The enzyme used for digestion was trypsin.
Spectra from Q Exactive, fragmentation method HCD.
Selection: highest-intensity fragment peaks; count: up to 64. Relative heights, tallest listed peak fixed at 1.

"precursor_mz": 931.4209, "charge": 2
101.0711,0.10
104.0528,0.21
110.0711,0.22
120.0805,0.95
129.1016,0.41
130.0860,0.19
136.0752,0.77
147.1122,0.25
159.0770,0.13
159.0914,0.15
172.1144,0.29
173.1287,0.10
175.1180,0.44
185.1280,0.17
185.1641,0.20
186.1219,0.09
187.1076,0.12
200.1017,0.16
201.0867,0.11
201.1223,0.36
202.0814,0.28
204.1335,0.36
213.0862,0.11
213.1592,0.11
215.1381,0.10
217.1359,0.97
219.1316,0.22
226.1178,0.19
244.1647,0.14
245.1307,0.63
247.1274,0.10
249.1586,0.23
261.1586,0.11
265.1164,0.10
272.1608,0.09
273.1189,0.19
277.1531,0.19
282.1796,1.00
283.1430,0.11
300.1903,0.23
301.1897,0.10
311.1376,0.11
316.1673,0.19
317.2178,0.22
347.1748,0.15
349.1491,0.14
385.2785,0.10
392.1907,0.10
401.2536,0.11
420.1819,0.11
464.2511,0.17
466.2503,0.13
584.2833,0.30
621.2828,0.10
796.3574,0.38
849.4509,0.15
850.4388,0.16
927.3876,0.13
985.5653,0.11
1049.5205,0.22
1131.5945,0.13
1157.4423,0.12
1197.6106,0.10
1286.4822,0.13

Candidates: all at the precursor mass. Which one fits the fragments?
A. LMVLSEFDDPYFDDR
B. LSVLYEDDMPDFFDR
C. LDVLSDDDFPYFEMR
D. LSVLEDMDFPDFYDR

Best fit: B
The counts of b and y ions that match are 3 for A, 8 for B, 1 for C and 3 for D.

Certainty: firm, 99%
Fragment ions: 104.0528 (M immonium) | 120.0805 (F immonium) | 136.0752 (Y immonium) | 173.1287 (a2) | 175.1180 (y1) | 201.1223 (b2) | 273.1189 (y2-NH3) | 282.1796 (b3-H2O) | 300.1903 (b3) | 420.1819 (y3-NH3) | 584.2833 (y4) | 796.3574 (y6) | 927.3876 (y7) | 1157.4423 (y9) | 1286.4822 (y10)